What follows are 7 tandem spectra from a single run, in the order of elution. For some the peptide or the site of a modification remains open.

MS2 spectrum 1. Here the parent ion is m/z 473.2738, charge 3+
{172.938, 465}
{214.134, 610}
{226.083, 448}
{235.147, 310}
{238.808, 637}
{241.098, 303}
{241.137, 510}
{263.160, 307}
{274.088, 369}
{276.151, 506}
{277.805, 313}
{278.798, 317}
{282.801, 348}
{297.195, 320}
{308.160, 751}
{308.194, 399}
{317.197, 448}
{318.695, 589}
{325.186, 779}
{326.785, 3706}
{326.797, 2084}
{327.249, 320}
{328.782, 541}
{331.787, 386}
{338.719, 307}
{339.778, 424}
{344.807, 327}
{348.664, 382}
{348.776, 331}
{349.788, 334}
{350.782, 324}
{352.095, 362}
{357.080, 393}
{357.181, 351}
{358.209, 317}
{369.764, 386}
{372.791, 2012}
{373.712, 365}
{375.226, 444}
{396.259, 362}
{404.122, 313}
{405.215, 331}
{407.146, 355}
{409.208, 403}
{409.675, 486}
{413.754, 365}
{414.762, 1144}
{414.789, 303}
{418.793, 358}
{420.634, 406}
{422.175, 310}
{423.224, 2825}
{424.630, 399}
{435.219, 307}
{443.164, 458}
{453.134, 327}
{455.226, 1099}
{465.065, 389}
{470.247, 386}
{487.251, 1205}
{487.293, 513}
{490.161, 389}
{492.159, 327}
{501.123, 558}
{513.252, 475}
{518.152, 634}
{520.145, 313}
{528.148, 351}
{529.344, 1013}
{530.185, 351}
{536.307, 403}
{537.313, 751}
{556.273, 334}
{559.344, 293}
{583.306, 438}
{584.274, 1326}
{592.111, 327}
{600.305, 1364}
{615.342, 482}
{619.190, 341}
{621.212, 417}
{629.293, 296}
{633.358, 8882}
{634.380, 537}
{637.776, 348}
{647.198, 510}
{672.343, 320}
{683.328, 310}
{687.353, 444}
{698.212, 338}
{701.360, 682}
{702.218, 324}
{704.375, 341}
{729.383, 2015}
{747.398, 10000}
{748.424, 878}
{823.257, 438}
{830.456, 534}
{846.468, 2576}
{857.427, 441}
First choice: not identified

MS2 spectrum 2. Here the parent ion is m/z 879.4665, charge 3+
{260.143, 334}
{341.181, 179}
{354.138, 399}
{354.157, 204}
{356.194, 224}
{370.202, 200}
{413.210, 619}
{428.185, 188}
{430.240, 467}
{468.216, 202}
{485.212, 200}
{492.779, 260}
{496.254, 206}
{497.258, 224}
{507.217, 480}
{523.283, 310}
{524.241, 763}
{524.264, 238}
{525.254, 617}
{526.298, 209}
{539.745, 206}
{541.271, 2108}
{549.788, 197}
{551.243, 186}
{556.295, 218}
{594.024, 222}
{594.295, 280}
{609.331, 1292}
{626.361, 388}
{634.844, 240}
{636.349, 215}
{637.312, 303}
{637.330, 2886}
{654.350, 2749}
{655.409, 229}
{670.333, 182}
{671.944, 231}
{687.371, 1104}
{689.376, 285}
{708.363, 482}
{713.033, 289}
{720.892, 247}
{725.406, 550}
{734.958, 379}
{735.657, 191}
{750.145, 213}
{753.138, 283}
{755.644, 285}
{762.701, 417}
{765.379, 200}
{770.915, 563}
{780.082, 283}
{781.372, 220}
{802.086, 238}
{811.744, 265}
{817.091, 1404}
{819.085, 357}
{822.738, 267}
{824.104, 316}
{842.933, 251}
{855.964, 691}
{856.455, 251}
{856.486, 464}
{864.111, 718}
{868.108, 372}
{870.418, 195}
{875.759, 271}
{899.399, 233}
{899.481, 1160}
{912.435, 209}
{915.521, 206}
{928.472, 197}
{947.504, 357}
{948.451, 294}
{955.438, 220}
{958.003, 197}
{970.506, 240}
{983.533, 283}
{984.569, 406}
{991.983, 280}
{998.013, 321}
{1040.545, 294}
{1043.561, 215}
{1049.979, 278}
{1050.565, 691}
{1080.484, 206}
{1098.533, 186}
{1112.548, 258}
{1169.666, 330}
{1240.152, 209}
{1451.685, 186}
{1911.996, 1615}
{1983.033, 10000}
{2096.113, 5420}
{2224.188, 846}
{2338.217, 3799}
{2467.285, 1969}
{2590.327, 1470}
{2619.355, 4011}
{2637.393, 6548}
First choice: GLQNQIANSGLTVELDAPKPQDLSK [fairly confident, 90%]
Assigned peaks: 356.19 = int. LQN | 413.21 = b4 | 524.24 = b5-NH3 | 541.27 = b5 | 549.79 = y10++ | 626.36 = a6 | 636.35 = b6-H2O | 637.33 = b6-NH3 | 654.35 = b6 | 670.33 = y6-NH3 | 687.37 = y6 | 708.36 = b7-NH3 | 725.41 = b7 | 770.92 = y14++ | 780.08 = y22+++ | 855.96 = y16++ | 899.48 = y17++ | 947.50 = y18-H2O++ | 983.53 = y9 | 1912.00 = y18 | 1983.03 = y19 | 2096.11 = y20 | 2224.19 = y21 | 2338.22 = y22

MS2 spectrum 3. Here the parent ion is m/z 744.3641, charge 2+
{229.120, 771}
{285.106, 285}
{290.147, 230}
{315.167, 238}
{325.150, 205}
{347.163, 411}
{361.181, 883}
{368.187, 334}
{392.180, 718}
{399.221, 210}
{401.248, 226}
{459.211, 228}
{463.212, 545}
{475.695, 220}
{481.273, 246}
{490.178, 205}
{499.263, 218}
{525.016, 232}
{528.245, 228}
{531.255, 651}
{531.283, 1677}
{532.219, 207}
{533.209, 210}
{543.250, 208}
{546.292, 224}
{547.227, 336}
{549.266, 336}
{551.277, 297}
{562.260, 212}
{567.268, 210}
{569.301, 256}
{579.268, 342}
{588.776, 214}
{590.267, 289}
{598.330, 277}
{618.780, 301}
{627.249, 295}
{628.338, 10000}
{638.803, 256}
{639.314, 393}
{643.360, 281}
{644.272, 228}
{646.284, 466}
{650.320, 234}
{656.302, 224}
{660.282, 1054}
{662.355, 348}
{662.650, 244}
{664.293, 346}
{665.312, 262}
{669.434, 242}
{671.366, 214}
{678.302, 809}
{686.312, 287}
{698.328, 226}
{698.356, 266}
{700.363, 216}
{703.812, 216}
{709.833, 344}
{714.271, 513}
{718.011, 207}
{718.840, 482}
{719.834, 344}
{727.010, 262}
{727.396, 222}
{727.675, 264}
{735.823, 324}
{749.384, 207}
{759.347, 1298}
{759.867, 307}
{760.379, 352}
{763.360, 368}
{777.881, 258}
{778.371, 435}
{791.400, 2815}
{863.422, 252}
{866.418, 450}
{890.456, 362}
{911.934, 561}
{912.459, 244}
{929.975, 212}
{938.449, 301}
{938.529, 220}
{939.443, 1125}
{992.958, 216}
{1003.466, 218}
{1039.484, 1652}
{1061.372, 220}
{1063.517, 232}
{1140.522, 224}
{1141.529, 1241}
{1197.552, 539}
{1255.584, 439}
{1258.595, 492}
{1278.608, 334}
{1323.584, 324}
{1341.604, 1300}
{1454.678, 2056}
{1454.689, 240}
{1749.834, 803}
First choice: no peptide assigned

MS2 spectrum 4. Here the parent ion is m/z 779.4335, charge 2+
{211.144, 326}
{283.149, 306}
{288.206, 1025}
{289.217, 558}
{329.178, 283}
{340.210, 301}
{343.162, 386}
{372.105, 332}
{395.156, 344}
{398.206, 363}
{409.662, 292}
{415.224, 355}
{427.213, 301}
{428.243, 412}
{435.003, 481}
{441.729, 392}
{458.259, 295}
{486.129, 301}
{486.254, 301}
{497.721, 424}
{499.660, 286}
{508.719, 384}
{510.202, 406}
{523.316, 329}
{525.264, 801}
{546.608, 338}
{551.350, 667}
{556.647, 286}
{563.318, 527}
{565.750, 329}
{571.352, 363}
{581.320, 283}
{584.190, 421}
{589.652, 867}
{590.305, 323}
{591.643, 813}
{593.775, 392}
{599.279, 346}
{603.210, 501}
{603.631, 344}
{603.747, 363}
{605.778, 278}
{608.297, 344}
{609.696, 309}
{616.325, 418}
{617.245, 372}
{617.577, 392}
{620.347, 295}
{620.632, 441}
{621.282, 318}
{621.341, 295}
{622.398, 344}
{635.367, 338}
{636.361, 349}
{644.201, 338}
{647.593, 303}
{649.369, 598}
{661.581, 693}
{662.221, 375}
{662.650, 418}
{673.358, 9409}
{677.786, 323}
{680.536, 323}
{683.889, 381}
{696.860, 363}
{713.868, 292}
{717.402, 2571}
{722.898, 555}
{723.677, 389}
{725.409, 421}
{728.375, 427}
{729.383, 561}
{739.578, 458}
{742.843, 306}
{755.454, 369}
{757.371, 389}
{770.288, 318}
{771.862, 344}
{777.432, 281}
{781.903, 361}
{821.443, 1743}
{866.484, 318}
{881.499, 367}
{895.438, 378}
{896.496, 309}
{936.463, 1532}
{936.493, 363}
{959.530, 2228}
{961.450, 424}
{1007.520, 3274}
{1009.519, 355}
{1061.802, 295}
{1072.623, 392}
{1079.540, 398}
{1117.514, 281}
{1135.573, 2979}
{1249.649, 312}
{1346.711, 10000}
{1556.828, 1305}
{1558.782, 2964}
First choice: LVPLGAADTAVFDIR [confident, 99%]
Assigned peaks: 288.21 = y2 | 551.35 = b6 | 616.33 = y12-NH3++ | 622.40 = b7 | 649.37 = y5 | 673.36 = y13++ | 722.90 = y14++ | 821.44 = y7 | 936.49 = y8 | 1007.52 = y9 | 1135.57 = y11

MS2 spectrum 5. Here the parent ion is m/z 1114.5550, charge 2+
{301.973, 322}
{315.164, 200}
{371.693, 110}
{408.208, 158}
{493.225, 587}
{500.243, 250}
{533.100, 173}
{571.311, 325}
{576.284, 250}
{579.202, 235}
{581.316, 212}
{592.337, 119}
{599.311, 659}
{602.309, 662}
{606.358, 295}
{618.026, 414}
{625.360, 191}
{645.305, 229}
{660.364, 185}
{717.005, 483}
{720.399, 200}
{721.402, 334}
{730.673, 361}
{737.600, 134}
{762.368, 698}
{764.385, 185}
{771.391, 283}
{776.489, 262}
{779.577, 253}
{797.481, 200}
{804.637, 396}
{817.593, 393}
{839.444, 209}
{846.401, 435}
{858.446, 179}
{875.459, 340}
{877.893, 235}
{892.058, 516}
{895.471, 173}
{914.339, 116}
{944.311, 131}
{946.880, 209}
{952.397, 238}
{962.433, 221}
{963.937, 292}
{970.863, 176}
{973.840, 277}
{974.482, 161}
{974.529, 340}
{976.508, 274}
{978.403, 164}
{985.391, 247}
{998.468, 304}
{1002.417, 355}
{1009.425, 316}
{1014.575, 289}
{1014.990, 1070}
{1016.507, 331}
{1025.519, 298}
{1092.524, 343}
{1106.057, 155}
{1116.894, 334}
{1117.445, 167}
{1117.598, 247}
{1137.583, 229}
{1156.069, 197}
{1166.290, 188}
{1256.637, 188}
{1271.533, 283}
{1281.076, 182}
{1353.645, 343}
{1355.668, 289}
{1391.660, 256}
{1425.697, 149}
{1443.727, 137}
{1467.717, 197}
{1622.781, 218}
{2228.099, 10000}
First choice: GSVAGGAVYLVYDQELLGSSDK [fairly confident, 90%]
Assigned peaks: 315.16 = b4 | 493.23 = y5 | 500.24 = b7 | 599.31 = b8 | 762.37 = b9 | 875.46 = b10 | 974.53 = b11 | 976.51 = y9 | 1106.06 = prec-NH3++ | 1137.58 = b12 | 1353.65 = y12 | 1622.78 = b16 | 2228.10 = prec

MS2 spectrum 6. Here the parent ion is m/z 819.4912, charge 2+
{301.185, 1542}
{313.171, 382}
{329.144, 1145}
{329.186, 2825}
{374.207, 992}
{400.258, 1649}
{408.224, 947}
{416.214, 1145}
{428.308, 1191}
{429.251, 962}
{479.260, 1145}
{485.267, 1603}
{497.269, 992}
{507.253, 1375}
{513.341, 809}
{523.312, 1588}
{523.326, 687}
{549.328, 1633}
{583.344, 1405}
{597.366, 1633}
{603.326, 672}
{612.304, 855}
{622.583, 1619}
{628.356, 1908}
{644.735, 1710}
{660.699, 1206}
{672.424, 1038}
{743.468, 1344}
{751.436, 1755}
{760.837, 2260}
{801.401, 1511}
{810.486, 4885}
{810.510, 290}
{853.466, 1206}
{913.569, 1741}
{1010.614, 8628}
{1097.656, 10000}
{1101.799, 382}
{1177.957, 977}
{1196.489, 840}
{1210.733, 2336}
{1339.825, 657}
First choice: VLSGALSPGLAADLLLK [fairly confident, 90%]
Assigned peaks: 523.33 = b6-H2O | 549.33 = y11++ | 597.37 = y12-NH3++ | 628.36 = b7 | 672.42 = y6 | 743.47 = y7 | 810.49 = prec-H2O++ | 913.57 = y9 | 1010.61 = y10 | 1097.66 = y11 | 1210.73 = y12

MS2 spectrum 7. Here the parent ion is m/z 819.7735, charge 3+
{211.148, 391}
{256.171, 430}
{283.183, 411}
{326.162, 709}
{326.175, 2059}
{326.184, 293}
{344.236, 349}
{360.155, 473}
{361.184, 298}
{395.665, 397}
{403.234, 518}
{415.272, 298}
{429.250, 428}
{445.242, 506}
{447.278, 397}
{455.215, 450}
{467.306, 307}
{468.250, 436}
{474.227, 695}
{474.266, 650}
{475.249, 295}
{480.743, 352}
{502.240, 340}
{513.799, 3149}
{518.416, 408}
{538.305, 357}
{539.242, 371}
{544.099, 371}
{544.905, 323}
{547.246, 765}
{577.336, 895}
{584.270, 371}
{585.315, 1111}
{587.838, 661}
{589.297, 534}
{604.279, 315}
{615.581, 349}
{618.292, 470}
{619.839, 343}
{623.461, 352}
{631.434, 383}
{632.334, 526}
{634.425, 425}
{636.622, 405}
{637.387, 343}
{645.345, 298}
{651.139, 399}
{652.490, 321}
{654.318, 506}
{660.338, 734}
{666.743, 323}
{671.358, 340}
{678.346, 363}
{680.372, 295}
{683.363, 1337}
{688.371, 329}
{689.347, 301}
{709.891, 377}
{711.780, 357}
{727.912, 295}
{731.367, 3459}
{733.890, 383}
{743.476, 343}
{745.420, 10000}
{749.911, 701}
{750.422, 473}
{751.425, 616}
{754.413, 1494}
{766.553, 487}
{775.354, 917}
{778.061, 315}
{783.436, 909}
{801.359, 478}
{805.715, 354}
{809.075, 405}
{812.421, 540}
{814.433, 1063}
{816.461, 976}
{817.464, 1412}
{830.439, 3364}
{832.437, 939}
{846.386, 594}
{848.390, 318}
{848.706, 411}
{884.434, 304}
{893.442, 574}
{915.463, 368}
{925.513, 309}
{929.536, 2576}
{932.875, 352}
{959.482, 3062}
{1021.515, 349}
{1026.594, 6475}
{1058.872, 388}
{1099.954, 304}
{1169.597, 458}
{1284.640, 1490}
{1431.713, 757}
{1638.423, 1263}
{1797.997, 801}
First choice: IAAFADAAVEPIDFPLAPAYAVPK [confident, 99%]
Assigned peaks: 360.16 = int. DFP | 361.18 = int. AAFA | 403.23 = b4 | 429.25 = int. FPLA | 455.22 = int. EPID | 474.27 = b5 | 513.80 = y10++ | 577.34 = y5 | 589.30 = b6 | 632.33 = a7 | 660.34 = b7 | 731.37 = b8 | 745.42 = y7 | 749.91 = y14++ | 812.42 = b9-H2O | 814.43 = y15++ | 816.46 = y8 | 830.44 = b9 | 929.54 = y9 | 959.48 = b10 | 1026.59 = y10 | 1169.60 = b12 | 1284.64 = b13 | 1431.71 = b14 | 1798.00 = y17

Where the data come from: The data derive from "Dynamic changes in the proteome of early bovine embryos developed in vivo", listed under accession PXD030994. The analysed material came from Bos taurus. Protein cleavage by trypsin. Run on timsTOF Pro.